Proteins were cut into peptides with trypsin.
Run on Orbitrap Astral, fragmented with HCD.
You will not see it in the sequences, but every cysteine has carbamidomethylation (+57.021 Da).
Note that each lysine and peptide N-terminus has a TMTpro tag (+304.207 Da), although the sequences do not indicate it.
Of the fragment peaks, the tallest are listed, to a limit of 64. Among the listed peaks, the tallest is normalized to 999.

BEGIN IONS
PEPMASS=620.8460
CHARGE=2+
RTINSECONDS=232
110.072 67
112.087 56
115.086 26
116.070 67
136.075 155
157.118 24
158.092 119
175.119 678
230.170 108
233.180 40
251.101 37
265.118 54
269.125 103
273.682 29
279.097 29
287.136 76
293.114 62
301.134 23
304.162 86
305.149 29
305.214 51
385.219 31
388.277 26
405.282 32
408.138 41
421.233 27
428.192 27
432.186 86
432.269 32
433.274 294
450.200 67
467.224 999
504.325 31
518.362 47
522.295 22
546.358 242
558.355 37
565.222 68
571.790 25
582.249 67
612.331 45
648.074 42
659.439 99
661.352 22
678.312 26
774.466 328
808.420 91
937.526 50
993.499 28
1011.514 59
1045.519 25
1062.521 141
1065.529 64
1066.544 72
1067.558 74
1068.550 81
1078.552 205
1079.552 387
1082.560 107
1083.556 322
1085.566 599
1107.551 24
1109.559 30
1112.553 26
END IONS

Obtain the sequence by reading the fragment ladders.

Since the precursor at m/z 620.8460 has charge 2+, its neutral mass is 1239.677 Da.

y series, C-terminal end first, starting from the mass of water plus a proton (19.018):
y1 175.119: +156.101 = R
y2 304.162: +129.043 = E
y3 467.224: +163.062 = Y
y4 582.249: +115.025 = D
y6 808.420: +226.171 = a mass that would fit L/I + L/I
Interval from the last y ion to the full peptide (MH+): 432.26 = Q with the terminal +304.21

b series | from N-terminus | start H+ (1.007):
b1 433.274: +432.267 = Q with the terminal +304.21
b2 546.358: +113.084 = L/I
b3 659.439: +113.081 = L/I
b4 774.466: +115.027 = D
b5 937.526: +163.060 = Y
Whole peptide (MH+, less water) minus the last b ion: 285.15 = a mass that would fit E + R, or V + W

The assignment is QLIDYER, and calculation gives its mass as 1239.678 Da. Caveat: nothing in these steps tells L from I.

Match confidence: confident
What each peak is: y1 at 175.12; y2 at 304.16; y3 at 467.22; y4 at 582.25; y6 at 808.42; b1 at 433.27; b2 at 546.36; b3 at 659.44; b4 at 774.47; b5 at 937.53; y1-NH3 at 158.09; y2-NH3 at 287.14; y3-NH3 at 450.20; y4-NH3 at 565.22; y5-NH3 at 678.31; a1 at 405.28; a2 at 518.36; prec-NH3 2+ at 612.33; DY-CO internal at 251.10; YE-CO internal at 265.12; DY internal at 279.10; YE internal at 293.11; DYE internal at 408.14; immonium R-NH3 at 112.09; immonium Y at 136.08; cleaved tag at 305.21